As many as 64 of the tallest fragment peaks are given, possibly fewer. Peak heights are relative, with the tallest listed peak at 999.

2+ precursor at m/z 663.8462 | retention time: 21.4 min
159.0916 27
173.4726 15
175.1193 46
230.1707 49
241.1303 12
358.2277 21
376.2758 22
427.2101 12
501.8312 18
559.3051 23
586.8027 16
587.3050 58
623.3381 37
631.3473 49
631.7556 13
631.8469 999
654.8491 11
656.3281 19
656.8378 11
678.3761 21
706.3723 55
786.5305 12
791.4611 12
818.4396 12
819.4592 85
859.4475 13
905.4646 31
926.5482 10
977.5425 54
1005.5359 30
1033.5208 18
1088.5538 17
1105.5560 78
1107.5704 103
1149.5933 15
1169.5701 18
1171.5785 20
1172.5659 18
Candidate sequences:
* (+229.16)-QSNFLWM(+15.99)R - 0.90
Modified residues: a TMT 6/10/11-plex tag on the N-terminus and oxidation on M7
Formula: C57[13C]4H92N15[15N]O15S
Calculated mass: 1325.6753 Da
Precursor mass error: +1.9 ppm
Explained intensity: 70%
Protein match: Ion transport domain-containing protein (CHLRE_10g434600v5, A0A2K3DA34)
Measured neutral mass: 1325.678 Da
Matched peaks:
175.1193 y(1)+
358.2277 b(1)+
559.3051 b(3)+
706.3723 b(4)+
819.4592 b(5)+
1005.5359 b(6)+
905.4646 y(7)-CH4SO+
678.3761 a(4)+
791.4611 a(5)+
977.5425 a(6)+
631.8469 parent-CH4SO++
159.0916 immonium W
230.1707 cleaved tag

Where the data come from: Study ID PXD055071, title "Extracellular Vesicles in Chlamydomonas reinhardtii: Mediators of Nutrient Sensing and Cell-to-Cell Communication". The biological material was derived from Chlamydomonas reinhardtii. The sample: material: extracellular vesicles from culture medium. Proteolytic enzyme: trypsin. Which instrument and fragmentation? Orbitrap Fusion and HCD.